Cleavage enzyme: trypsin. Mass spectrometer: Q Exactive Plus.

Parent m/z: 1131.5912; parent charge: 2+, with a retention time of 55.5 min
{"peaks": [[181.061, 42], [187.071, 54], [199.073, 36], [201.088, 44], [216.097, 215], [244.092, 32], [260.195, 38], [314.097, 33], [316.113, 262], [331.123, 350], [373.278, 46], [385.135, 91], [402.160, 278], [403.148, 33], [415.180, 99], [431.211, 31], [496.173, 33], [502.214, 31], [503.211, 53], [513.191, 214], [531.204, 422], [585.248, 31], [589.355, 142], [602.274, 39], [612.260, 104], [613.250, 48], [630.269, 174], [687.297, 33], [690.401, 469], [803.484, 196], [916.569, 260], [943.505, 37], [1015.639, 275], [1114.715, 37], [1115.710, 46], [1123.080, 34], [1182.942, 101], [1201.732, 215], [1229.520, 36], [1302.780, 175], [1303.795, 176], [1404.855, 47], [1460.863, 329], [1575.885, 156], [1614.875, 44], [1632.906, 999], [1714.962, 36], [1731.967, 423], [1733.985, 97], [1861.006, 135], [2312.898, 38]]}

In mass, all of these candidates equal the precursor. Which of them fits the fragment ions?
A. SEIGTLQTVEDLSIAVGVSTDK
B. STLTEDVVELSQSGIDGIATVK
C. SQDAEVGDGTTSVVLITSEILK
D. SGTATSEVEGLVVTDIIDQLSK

Candidate C. Match counts for b and y ions: 0 for A, 0 for B, 21 for C and 0 for D.

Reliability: very high, 99%
Peaks accounted for: y16 1632.906; y6 690.401; y17 1731.967; b5 531.204; b3 331.123; y14 1460.863; b4 402.160; y9 1015.639; internal-DAE 316.113; y8 916.569; y11 1201.732; b2 216.097; b5-H2O 513.191; y7 803.484; y12 1302.780; b6 630.269; y15 1575.885; y5 589.355; y18 1861.006; b6-H2O 612.260; internal-DAEV 415.180; b4-NH3 385.135; internal-DA 187.071; a5 503.211; b6-NH3 613.250; y10 isotope 1115.710; y3 373.278; y16-H2O 1614.875; internal-AE 201.088; a6 602.274; y2 260.195; y10 1114.715; y17-NH3 1714.962; b2-NH3 199.073; b13-H2O 1229.520; p-NH3 2+ 1123.080; b7 687.297; b3-NH3 314.097; internal-QD 244.092; internal-ITSE 431.211